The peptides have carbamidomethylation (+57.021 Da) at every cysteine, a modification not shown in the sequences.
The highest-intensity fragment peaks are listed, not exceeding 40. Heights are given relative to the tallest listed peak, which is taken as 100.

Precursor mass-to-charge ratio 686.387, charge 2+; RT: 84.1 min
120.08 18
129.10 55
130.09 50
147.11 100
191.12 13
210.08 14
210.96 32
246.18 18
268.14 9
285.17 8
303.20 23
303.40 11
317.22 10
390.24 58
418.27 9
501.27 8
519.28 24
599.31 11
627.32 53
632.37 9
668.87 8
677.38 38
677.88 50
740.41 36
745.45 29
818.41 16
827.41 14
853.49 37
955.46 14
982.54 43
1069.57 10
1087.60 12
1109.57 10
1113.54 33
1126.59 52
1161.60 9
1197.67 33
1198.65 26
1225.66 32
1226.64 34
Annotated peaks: y1+ +K at 147.11 | y2+ +V at 246.18 | y3+ +G at 303.20 | y4+ +S at 390.24 | y5+ +E at 519.28 | y6+ +I at 632.37 | y7+ +L at 745.45 | y10+ +IND at 1087.60 | b2+ +QR at 285.17 | b5+ +IND at 627.32 | b6+ +L at 740.41 | b7+ +I at 853.49 | b8+ +E at 982.54 | b9+ +S at 1069.57 | b10+ +G at 1126.59 | b11+ +V at 1225.66 | y1-H2O+ at 129.10 | y1-NH3+ at 130.09 | y5-H2O+ at 501.27 | b2-NH3+ at 268.14 | b10-NH3+ at 1109.57 | a11+ at 1197.67 | parent-H2O++ at 677.38 | parent-NH3++ at 677.88
Matches:
1) QRINDLIESGVK	99%
Modifications: none
Intensity explained: 74%
Backbone bonds with an ion: 8 of 11
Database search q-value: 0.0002
Order not fixed by the main ion series: Q1-R2, I3-D5

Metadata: The biological source of the sample is Drosophila melanogaster. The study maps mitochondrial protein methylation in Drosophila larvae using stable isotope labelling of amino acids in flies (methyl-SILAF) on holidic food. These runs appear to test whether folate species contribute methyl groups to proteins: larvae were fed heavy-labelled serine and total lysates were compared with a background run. Protein cleavage by trypsin. Spectra were acquired by HCD fragmentation.